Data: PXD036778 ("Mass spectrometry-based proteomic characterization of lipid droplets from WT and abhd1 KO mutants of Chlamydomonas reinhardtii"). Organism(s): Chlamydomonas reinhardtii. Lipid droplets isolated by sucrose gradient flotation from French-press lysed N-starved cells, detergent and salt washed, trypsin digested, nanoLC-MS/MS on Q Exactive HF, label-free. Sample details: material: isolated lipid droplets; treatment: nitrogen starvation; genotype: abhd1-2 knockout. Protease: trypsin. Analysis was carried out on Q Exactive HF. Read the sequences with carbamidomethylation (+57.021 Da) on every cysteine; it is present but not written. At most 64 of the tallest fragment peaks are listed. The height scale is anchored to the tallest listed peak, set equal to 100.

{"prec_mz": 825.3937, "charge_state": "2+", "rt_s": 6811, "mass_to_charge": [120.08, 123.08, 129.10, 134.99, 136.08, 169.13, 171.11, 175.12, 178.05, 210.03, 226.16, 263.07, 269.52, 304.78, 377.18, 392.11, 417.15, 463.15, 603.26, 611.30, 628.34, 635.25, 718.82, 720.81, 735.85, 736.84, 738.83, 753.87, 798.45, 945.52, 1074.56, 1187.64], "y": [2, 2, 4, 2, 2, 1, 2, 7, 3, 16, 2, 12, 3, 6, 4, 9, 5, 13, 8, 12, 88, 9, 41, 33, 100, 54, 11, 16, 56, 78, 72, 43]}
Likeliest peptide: M[Oxidation]DEALEFGLPGVAER (high, 99%)
Monoisotopic mass: 1648.7767 Da; Share of listed intensity explained: 53%; From protein: AAA+ ATPase domain-containing protein (CHLRE_03g144967v5, A0A2K3DV76); Taxon: Chlamydomonas reinhardtii; Order taken from the database: M1-D2, G8-L9, P10-E14
Annotated peaks: 628.34 (y6), 945.52 (y9), 1074.56 (y10), 798.45 (y8), 1187.64 (y11), 463.15 (b4), 263.07 (b2), 392.11 (b3), 175.12 (y1), 120.08 (imm F), 171.11 (internal GL)